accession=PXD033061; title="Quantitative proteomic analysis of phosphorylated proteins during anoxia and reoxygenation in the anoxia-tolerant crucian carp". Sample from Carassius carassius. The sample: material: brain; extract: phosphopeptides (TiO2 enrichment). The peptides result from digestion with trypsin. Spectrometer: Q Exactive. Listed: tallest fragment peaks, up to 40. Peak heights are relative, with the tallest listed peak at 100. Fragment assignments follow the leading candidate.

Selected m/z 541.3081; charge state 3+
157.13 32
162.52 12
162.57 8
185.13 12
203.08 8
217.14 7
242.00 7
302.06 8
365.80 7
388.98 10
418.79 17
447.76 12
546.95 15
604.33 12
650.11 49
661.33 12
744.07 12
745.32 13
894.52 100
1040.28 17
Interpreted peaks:
- a2, 157.13
- b2, 185.13
- int. AM, 203.08
- y8(2+), 447.76
- y8, 894.52
Sequence: AIIAMLDPPHVFAVK
Certainty: low